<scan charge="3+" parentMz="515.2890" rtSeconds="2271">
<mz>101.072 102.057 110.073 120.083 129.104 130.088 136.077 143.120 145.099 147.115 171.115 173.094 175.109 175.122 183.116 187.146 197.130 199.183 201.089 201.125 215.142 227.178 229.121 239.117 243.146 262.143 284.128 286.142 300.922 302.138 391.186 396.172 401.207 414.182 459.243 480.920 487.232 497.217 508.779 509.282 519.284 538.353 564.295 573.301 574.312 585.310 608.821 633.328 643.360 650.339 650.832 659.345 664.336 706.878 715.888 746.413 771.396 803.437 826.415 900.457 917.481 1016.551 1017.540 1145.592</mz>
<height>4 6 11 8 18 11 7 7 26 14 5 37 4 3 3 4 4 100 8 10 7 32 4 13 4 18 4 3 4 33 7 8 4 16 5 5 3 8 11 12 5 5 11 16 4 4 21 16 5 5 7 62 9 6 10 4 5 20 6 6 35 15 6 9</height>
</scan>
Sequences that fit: {"LLTAEVNGINKEDK": "99%"}
Mods: none
Formula: C66H114N18O24
Mass error: +12.8 ppm
Explained intensity: 82%
Peak labels:
147.115 y1
262.143 y2
391.186 y3
519.284 y4
633.328 y5
746.413 y6
803.437 y7
917.481 y8
459.243 y8++
1016.551 y9
508.779 y9++
1145.592 y10
573.301 y10++
608.821 y11++
659.345 y12++
715.888 y13++
227.178 b2
129.104 y1-H2O
130.088 y1-NH3
900.457 y8-NH3
564.295 y10-H2O++
650.339 y12-H2O++
650.832 y12-NH3++
706.878 y13-H2O++
199.183 a2
509.282 precursor-H2O+++
143.120 GI-CO internal
145.099 TA-CO internal
171.115 GI internal
173.094 TA internal
187.146 LT-CO internal
197.130 LT-H2O internal
201.089 AE internal
201.125 EV-CO internal
215.142 LT internal
229.121 EV internal
243.146 NK internal
284.128 TAE-H2O internal
302.138 TAE internal
401.207 TAEV internal
102.057 immonium E

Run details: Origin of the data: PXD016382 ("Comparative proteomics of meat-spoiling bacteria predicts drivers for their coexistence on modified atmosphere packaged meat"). The sample: material: bacterial cells; medium: meat simulation medium; time: exponential growth phase. Digestion enzyme: trypsin. Fragmentation: HCD; instrument: Q Exactive HF-X.